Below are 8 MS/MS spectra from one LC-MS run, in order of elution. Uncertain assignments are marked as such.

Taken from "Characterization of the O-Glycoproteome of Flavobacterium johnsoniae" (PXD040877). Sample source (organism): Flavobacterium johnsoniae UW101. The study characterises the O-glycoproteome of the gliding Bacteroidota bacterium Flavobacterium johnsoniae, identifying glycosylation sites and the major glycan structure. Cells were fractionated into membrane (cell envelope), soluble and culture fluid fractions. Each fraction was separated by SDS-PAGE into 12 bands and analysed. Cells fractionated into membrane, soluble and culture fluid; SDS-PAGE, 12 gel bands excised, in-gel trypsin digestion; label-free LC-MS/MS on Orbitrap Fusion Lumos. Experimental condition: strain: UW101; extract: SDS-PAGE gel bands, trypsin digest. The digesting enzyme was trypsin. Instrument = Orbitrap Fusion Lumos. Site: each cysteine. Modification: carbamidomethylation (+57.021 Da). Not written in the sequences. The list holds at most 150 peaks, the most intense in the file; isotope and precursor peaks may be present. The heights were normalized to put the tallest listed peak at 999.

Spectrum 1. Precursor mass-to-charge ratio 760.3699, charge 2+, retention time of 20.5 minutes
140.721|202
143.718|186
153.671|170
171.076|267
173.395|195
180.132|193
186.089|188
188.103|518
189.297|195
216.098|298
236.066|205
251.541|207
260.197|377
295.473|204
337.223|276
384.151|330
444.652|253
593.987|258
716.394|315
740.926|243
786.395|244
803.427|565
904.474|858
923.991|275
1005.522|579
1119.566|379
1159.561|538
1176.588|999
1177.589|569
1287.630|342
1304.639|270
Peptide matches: unknown
Measured neutral mass: 1518.725 Da

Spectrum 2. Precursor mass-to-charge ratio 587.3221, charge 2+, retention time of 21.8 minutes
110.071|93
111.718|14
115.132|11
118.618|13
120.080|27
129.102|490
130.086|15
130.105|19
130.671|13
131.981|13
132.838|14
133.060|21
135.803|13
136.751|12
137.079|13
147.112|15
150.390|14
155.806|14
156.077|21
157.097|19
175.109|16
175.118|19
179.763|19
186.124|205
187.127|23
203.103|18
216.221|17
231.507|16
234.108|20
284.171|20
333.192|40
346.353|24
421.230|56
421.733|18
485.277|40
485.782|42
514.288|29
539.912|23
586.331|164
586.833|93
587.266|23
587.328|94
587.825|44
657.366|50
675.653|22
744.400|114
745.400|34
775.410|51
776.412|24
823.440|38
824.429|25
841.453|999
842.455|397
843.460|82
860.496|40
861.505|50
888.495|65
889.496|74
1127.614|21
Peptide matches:
  FGKPSAPSNLR - very likely
Monoisotopic mass: 1172.6302 Da
Backbone bonds with an ion: 5 of 10
Protein match: Uncharacterized protein (Fjoh_3246, A5FEV3)
Measured neutral mass: 1172.630 Da
Explained peaks: [(175.12, "y1"), (657.37, "y6"), (744.40, "y7"), (841.45, "y8"), (421.23, "y8(2+)"), (485.28, "y9(2+)"), (333.19, "b3"), (823.44, "y8-H2O"), (824.43, "y8-NH3"), (186.12, "int GK"), (120.08, "imm(F)"), (187.13, "int GK+i"), (421.73, "y8(2+)+i"), (485.78, "y9(2+)+i"), (745.40, "y7+i"), (842.46, "y8+i"), (843.46, "y8+2i")]

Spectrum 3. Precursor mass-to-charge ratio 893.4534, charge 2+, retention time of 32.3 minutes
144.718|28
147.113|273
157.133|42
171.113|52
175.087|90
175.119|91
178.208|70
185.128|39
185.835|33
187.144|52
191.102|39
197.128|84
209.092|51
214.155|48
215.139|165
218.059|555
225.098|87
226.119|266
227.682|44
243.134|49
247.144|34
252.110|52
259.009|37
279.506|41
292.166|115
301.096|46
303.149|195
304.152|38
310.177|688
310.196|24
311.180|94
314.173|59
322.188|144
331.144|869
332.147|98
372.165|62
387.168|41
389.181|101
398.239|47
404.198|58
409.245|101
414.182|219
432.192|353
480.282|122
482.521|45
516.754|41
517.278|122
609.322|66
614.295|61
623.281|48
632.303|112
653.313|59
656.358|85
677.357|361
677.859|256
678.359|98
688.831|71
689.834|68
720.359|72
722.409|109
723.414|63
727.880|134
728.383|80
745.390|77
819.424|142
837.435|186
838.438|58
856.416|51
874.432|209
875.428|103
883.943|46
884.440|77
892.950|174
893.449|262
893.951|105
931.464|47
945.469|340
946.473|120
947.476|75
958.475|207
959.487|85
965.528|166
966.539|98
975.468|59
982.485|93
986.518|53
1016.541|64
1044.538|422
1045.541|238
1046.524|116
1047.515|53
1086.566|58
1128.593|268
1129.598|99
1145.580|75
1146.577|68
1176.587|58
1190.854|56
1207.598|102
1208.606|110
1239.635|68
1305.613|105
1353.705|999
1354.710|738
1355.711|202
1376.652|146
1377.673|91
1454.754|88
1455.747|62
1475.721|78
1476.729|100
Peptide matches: unassigned
Measured neutral mass: 1784.892 Da
Some peaks fit a peptide that may have been co-isolated: CGLTPQYKDLEAVYK, charge 2, m/z 892.95; its peaks: y1 147.11, b2 218.06, y2 310.18, b3 331.14, y3 409.25, b4 432.19, y4 480.28, y5 609.32, y6 722.41, y7 837.44, y8 965.53, y9 1128.59, b11 1305.61, y11 1353.71, b12 1376.65, y12 1454.75, b13 1475.72

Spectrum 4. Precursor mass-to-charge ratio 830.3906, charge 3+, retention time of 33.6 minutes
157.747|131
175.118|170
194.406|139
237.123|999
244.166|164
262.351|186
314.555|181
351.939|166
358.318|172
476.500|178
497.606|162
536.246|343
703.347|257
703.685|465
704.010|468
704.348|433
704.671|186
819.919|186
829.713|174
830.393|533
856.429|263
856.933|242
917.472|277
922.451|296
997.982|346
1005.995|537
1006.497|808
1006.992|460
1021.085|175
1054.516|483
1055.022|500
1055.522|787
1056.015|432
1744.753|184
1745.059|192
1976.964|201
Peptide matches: no confident match
Measured neutral mass: 2488.150 Da

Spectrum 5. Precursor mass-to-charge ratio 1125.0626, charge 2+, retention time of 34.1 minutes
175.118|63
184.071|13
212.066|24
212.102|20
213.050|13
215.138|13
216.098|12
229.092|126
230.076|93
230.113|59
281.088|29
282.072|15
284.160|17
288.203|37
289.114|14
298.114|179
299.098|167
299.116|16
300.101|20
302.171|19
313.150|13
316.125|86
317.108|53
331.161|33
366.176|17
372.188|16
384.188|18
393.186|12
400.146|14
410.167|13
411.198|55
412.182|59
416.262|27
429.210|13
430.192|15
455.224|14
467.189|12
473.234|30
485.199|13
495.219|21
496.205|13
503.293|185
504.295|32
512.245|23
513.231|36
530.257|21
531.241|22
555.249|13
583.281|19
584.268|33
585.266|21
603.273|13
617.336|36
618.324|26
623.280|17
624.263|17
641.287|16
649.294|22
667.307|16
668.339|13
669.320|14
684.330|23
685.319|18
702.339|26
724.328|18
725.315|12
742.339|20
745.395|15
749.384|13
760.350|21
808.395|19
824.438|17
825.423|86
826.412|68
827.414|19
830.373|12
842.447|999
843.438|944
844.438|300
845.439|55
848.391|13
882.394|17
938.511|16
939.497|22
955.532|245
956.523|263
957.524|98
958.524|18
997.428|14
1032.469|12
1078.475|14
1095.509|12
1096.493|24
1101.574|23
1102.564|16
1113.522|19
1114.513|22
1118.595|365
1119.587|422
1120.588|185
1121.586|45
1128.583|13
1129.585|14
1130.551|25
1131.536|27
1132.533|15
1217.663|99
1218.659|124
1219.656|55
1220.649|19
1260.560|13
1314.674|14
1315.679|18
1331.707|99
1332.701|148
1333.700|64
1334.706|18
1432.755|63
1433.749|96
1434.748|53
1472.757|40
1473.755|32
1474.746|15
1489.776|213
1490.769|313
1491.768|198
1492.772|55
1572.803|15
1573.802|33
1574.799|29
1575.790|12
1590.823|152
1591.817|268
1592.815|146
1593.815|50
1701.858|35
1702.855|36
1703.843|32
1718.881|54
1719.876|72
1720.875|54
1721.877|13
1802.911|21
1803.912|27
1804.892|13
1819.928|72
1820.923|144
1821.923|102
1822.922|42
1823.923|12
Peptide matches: no reliable match
Measured neutral mass: 2248.111 Da
Some peaks fit a peptide that may have been co-isolated: NNSITQTGTNVYLPQNSQLR, charge 2, m/z 1124.57; its peaks: y1 175.12, b2 229.09, y2 288.20, b3 316.13, y3 416.26, b4 429.21, y4 503.29, b5 530.26, y5 617.34, y6 745.40, y7 842.45, y8 955.53, y9 1118.60, b11 1130.55, y10 1217.66, y11 1331.71, y12 1432.76, y13 1489.78, y14 1590.82, y15 1718.88, y16 1819.93

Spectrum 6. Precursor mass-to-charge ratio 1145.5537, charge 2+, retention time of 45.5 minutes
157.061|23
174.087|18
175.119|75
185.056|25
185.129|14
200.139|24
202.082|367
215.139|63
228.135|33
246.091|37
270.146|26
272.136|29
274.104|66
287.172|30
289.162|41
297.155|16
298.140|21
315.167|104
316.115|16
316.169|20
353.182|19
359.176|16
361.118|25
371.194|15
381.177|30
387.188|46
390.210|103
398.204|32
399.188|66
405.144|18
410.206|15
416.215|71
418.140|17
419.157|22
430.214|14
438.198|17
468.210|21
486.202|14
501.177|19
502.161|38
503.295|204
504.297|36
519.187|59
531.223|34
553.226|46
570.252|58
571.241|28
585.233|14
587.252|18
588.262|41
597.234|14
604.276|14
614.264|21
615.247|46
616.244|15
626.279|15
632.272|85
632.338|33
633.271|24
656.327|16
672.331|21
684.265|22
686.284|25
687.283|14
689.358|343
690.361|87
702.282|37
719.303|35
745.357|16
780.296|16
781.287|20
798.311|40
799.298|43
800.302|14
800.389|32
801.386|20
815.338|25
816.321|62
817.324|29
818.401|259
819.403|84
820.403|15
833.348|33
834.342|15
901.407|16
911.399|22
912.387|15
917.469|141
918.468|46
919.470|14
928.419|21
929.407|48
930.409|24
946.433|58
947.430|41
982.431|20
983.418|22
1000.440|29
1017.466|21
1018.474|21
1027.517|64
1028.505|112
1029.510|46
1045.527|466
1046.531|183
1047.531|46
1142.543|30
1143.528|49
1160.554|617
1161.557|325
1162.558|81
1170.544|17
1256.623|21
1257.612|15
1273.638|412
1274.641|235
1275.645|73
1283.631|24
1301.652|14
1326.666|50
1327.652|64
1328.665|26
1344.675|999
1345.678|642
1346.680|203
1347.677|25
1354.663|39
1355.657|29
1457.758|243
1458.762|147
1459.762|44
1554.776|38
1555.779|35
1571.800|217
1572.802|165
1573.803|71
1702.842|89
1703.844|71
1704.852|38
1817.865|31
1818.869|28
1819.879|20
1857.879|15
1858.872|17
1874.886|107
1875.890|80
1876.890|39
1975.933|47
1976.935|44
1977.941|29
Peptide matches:
  [Acetyl]-MINFNGNIVEEENLLTQNR - toss-up
Measured neutral mass: 2289.093 Da
Explained peaks: [(175.12, "y1"), (289.16, "y2"), (1344.68, "y11"), (1457.76, "y12"), (1571.80, "y13"), (272.14, "y2-NH3"), (1326.67, "y11-H2O"), (1327.65, "y11-NH3"), (1554.78, "y13-NH3"), (531.22, "b4-NH3"), (1328.67, "y11-NH3+i"), (1345.68, "y11+i"), (1346.68, "y11+2i"), (1347.68, "y11+3i"), (1458.76, "y12+i"), (1459.76, "y12+2i"), (1555.78, "y13-NH3+i"), (1572.80, "y13+i"), (1573.80, "y13+2i")]

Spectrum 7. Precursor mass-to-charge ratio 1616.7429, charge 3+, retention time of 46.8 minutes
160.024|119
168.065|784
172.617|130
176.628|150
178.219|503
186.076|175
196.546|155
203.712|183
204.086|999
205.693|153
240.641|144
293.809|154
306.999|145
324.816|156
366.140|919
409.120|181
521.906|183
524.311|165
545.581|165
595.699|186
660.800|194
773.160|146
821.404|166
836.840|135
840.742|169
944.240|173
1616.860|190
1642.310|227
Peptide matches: unidentified
Measured neutral mass: 4847.207 Da

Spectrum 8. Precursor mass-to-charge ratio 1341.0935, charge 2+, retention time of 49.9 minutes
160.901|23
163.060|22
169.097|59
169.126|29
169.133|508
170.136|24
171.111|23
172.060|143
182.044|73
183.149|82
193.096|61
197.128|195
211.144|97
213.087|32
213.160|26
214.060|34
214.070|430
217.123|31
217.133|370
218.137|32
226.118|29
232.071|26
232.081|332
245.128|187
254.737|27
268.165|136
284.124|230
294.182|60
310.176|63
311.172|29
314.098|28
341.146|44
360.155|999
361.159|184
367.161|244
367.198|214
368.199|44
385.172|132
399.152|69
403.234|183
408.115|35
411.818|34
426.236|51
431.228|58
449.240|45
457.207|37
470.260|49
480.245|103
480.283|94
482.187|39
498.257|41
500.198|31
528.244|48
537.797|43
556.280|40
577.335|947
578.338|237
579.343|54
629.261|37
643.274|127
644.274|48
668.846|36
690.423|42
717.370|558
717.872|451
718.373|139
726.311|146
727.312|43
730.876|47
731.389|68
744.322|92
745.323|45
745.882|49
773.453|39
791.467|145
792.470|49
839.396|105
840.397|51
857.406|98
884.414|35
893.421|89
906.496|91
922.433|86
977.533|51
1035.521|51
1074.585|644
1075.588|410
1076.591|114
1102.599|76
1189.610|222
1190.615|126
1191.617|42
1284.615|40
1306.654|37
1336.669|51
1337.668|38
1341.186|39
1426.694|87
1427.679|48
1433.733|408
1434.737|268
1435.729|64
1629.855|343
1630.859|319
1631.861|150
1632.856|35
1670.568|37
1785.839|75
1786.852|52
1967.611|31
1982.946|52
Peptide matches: unknown
Measured neutral mass: 2680.172 Da